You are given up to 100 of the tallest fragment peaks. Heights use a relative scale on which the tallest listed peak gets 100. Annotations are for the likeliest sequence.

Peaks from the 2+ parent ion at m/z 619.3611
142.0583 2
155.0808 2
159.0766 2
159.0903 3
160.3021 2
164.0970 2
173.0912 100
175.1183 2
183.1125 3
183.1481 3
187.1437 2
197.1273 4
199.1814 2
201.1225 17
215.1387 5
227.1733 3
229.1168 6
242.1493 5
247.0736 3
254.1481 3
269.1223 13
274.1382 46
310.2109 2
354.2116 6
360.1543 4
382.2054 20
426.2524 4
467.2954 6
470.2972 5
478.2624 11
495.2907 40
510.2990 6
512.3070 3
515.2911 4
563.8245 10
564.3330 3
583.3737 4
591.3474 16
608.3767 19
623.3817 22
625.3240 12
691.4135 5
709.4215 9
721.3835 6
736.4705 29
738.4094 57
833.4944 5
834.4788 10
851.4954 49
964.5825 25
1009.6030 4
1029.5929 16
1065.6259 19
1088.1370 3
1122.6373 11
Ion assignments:
| m/z | ion |
|---|---|
| 173.09 | y2 |
| 738.41 | b7 |
| 851.50 | b8 |
| 274.14 | y3 |
| 495.29 | int. PGNIL |
| 964.58 | b9 |
| 382.21 | int. PGNI |
| 608.38 | int. PGNILI |
| 1065.63 | b10 |
| 201.12 | a2 |
| 269.12 | int. PGN |
| 625.32 | b6 |
| 1122.64 | b11 |
| 834.48 | b8-NH3 |
| 709.42 | y7-H2O |
| 229.12 | b2 |
| 721.38 | b7-NH3 |
| 833.49 | b8-H2O |
| 215.14 | int. IT |
| 197.13 | int. IT-H2O |
| 426.25 | b8^2 |
| 1009.60 | y10 |
| 227.17 | int. IL |
| 187.14 | int. IT-CO |
| 199.18 | int. IL-CO |
| 159.08 | int. TG |
| 155.08 | y2-H2O |
Top hit: DLKPGNILITGP 0.99
Modifications: none; Chemical formula: C56H96N14O17; Calculated mass: 1236.7078 Da; Precursor error: -0.1 ppm; Share of listed intensity explained: 73%; Bond coverage: 7 of 11; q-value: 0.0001; Protein: Serine/threonine-protein kinase/endoribonuclease IRE2 (ERN2, Q76MJ5); Position in protein: 637-648; Species: Homo sapiens

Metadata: Sample organism: Homo sapiens. Recorded for this sample: strain: LS174T; material: colon epithelial cell line. The peptides result from digestion with trypsin. The instrument in this experiment was Q Exactive. Fragments with a clear isotope pattern were recalculated as singly charged ions.